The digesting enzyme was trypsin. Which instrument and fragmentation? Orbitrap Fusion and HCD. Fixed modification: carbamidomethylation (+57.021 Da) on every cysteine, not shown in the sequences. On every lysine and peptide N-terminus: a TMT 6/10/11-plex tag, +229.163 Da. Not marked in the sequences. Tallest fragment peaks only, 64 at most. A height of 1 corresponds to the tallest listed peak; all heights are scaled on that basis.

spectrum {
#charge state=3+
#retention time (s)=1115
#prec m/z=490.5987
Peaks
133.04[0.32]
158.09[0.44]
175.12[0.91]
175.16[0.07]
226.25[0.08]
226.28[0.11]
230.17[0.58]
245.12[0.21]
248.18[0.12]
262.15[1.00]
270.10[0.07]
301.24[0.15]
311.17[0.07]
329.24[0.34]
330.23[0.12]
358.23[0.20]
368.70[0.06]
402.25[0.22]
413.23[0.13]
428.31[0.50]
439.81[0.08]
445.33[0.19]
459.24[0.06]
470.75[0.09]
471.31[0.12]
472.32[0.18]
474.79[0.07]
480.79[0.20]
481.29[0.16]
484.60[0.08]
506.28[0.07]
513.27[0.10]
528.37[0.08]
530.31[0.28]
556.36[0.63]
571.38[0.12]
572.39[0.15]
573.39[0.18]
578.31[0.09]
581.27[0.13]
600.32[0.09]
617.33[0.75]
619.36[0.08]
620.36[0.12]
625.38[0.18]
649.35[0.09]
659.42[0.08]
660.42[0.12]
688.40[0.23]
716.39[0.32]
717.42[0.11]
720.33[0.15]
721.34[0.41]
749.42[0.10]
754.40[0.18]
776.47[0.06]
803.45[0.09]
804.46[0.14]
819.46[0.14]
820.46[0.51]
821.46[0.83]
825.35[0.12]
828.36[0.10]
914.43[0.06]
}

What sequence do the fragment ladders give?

The precursor at m/z 490.5987, charge 3+, has a neutral mass of 1468.774 Da.

Take water plus a proton (19.018) as the start and read the y series from the C-terminus:
y1 175.12: +156.10 = R
y? 402.25: +227.13 = a gap that fits A + R, or L/I + N, or Q + V (order open)
y? 530.31: +128.06 = Q
y? 617.33: +87.02 = S
y? 754.40: +137.07 = H
y? 914.43: +160.03 = C(+57.02)
Last y ion to MH+: 555.35 = a gap (residues unknown)

Starting from a proton (1.007), the b series reads from the N-terminus:
b1 329.24: +328.23 = V with the terminal +229.16
b2 428.31: +99.07 = V
b3 556.36: +128.05 = Q
b4 716.39: +160.03 = C(+57.02)

Partial sequence: VVQCHSQ[gap 227.13]R.

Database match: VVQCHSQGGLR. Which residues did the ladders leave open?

- GGL: calculated 227.127, observed 227.13
The whole peptide comes to 1468.777 Da, against 1468.774 measured.

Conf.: 99%
Fragment ions: 175.12 y1+, 617.33 y6+, 556.36 b3+, 230.17 intact tag, 428.31 b2+, 158.09 y1-NH3+, 329.24 b1+, 716.39 b4+, 133.04 Imm-C(cam), 530.31 y5+, 688.40 a4+, 402.25 y4+, 754.40 y7+, 301.24 a1+, 513.27 y5-NH3+, 470.75 b6++, 600.32 y6-NH3+, 484.60 precursor-H2O+++, 528.37 a3+, 368.70 y7-H2O++, 914.43 y8+